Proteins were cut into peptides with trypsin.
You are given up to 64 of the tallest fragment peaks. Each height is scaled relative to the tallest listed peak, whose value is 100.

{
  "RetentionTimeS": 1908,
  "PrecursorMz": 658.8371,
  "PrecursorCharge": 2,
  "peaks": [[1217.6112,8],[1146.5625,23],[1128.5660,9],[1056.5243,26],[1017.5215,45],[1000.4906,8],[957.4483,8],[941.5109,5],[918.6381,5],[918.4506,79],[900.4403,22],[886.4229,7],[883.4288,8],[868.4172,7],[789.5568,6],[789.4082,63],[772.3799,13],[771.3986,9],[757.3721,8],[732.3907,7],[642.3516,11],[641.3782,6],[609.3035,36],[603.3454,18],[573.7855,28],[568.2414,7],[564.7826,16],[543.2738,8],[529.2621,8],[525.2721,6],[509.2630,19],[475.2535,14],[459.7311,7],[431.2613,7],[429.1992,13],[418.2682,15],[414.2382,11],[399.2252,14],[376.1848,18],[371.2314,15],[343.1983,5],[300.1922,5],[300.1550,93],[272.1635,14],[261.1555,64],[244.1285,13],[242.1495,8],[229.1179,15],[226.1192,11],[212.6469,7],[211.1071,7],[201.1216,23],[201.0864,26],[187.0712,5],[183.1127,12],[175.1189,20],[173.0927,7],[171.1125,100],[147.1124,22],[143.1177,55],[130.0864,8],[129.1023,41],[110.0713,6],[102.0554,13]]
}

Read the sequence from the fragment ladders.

The uncharged mass of the precursor at m/z 658.8371 (2+) is 1315.660 Da.

y ladder as read from the C-terminus, with water plus a proton (19.018) as the base:
y1 147.1124: +128.0946 = K
y2 261.1555: +114.0431 = N
y3 376.1848: +115.0293 = D
y4 475.2535: +99.0687 = V
y5 603.3454: +128.0919 = K
y6 732.3907: +129.0453 = E
y7 789.4082: +57.0175 = G
y8 918.4506: +129.0424 = E
y9 1017.5215: +99.0709 = V
y10 1146.5625: +129.0410 = E
y11 1217.6112: +71.0487 = A
MH+ - last y ion: 99.06 = V

For the b series, read from the N-terminus and start from a proton (1.007):
b2 171.1125: +170.1052 = possibly A + V, or G + L/I (order not shown)
b3 300.1550: +129.0425 = E
b4 399.2252: +99.0702 = V
b ion 1056.5243: +657.2991 = unidentified residues
Delta (MH+ - H2O - last b): 242.13 = possibly E + L/I, or K + N (order not shown)

Sequence matched: VAEVEGEKVDNK (theoretical mass 1315.662 Da).

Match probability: 99%
Explained peaks: 171.11 b2, 300.16 b3, 918.45 y8, 261.16 y2, 789.41 y7, 143.12 a2, 1017.52 y9, 129.10 y1-H2O, 609.30 y11^2, 573.79 y10^2, 1056.52 b10, 201.09 internal-AE, 1146.56 y10, 201.12 internal-EV-CO, 900.44 y8-H2O, 147.11 y1, 509.26 y9^2, 376.18 y3, 603.35 y5, 564.78 y10-H2O^2, 371.23 a4, 229.12 internal-EV, 475.25 y4, 399.23 b4, 272.16 a3, 429.20 internal-AEVE, 772.38 y7-NH3, 102.06 immonium E, 244.13 y2-NH3, 771.40 y7-H2O, 1128.57 y10-H2O, 1217.61 y11, 130.09 y1-NH3, 1000.49 y9-NH3, 459.73 y8^2, 732.39 y6, 211.11 internal-EV-H2O, 173.09 internal-AE-CO, 343.20 internal-KVD, 187.07 internal-EG